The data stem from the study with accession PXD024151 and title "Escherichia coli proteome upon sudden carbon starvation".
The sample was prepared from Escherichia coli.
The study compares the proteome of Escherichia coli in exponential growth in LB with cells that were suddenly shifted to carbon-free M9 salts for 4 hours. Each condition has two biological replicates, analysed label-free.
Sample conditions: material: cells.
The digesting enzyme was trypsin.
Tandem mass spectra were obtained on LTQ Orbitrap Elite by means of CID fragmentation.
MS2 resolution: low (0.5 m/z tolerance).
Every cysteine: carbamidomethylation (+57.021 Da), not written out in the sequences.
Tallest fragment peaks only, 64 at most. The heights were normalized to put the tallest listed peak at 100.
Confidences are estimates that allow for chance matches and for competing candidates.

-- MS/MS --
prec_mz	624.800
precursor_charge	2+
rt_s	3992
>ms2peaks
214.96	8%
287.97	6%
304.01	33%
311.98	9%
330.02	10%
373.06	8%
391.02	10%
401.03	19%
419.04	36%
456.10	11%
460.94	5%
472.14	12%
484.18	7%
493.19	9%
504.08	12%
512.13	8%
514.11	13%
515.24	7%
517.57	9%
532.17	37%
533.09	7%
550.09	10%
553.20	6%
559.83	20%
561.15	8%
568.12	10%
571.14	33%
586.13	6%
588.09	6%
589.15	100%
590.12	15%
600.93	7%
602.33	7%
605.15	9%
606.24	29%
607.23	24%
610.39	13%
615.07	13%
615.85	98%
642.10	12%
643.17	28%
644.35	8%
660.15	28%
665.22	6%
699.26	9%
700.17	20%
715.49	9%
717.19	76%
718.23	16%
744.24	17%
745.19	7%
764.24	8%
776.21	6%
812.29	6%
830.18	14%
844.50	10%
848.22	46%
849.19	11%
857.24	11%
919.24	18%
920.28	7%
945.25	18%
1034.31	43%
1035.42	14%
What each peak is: y2 +ER = 304.01, y3 +D = 419.04, y4 +L = 532.17, y5 +G = 589.15, y6 +Q = 717.19, y7 +M = 848.22, y8 +A = 919.24, y9 +D = 1034.31, y9++ = 517.57, y10++ +T = 568.12, b2 +LT = 214.96, b3 +D = 330.02, b4 +A = 401.03, b6 +MQ = 660.15, b8 +GL = 830.18, b9 +D = 945.25, b3-H2O = 311.98, b6-H2O = 642.10, b6-NH3 = 643.17, b8-H2O = 812.29, a4 = 373.06, a5 = 504.08, b5-H2O or y4-H2O = 514.11, b7-H2O or y6-H2O = 699.26, b7-NH3 or y6-NH3 = 700.17, prec-H2O++ = 615.85, y4 M+1 = 533.09, y5 M+1 = 590.12, b6-NH3 M+1 = 644.35, y6 M+1 = 718.23, y7 M+1 = 849.19, y8 M+1 = 920.28, y9 M+1 = 1035.42
Peptide call: LTDAMQGLDER
ID confidence: 99%
Modifications: none
Formula: C50H85N15O20S
Monoisotopic mass: 1247.5816 Da
From protein: RNA polymerase sigma factor RpoH (rpoH, P0AGB5)
Neutral mass: 1247.585 Da
Order taken from the database: E10-R11